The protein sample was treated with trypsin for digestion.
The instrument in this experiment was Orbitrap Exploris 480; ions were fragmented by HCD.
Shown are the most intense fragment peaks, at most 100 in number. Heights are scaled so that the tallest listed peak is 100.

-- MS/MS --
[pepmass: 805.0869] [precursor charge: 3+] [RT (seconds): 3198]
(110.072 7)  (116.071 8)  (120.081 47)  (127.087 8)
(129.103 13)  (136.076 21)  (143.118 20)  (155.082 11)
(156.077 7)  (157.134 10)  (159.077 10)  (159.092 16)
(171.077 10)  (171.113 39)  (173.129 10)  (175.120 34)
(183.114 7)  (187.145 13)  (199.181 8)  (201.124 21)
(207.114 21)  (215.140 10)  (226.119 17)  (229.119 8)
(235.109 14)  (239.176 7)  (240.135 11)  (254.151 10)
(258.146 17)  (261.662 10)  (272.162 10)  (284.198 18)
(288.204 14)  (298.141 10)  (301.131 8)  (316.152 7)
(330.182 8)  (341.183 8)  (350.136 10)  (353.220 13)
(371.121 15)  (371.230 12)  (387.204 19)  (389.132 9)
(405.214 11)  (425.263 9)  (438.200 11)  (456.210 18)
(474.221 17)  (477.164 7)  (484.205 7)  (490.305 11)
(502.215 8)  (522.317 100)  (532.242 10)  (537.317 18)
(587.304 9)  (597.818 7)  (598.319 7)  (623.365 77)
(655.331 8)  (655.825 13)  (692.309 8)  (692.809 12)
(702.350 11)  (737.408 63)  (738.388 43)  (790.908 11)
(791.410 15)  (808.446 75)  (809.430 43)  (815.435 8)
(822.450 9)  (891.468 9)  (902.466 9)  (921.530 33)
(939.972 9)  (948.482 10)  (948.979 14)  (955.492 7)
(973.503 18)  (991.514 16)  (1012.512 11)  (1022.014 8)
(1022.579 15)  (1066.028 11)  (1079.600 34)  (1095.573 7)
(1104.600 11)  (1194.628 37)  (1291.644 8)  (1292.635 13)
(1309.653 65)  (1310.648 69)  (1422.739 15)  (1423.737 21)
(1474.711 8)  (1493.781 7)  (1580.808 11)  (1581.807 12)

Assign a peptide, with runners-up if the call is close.
LGLSFN(+0.98)SISAIDN(+0.98)GTLANTPHLR
Conf.: probable, 85%

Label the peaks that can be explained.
{"imm. H": 110.07, "imm. F": 120.08, "a2": 143.12, "internal SA": 159.08, "b2": 171.11, "internal LS-CO": 173.13, "y1": 175.12, "internal LS-H2O": 183.11, "internal TL-CO": 187.15, "internal LS": 201.12, "internal SF-CO": 207.11, "internal TL": 215.14, "internal ID": 229.12, "internal SF": 235.11, "internal GLS-H2O": 240.14, "internal ISA-H2O": 254.15, "internal GLS": 258.15, "y4++": 261.66, "internal ISA": 272.16, "b3": 284.20, "y2": 288.20, "internal N(+0.98)SI-H2O": 298.14, "internal N(+0.98)SI": 316.15, "internal SFN(+0.98)": 350.14, "b4-H2O": 353.22, "b4": 371.23, "internal DN(+0.98)GT": 389.13, "internal GLSF": 405.21, "y3": 425.26, "y4": 522.32, "y11++": 597.82, "y11++ M+1": 598.32, "y5": 623.37, "y12++": 655.33, "b7-H2O": 702.35, "y6": 737.41, "y14-H2O++": 738.39, "y15++": 790.91, "y15++ M+1": 791.41, "y7": 808.45, "b8-H2O": 815.44, "b9-H2O": 902.47, "y8": 921.53, "y18-NH3++": 939.97, "y18++": 948.48, "y18++ M+1": 948.98, "b10-H2O": 973.50, "b10": 991.51, "y19++": 1022.01, "y9": 1022.58, "y10": 1079.60, "b11": 1104.60, "y11": 1194.63, "y12-H2O": 1291.64, "y12-NH3": 1292.64, "y12": 1309.65, "y12 M+1": 1310.65, "y13": 1422.74, "y13 M+1": 1423.74, "b15-H2O": 1474.71, "y14": 1493.78, "y15": 1580.81, "y15 M+1": 1581.81}

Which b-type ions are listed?
b2, b3, b4, b10 and b11.

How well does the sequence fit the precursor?
Theoretical m/z 805.0834; mass error +4.3 ppm.

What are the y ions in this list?
y1, y2, y3, y4, y5, y6, y7, y8, y9, y10, y11, y12, y13, y14, y15, y18 and y19.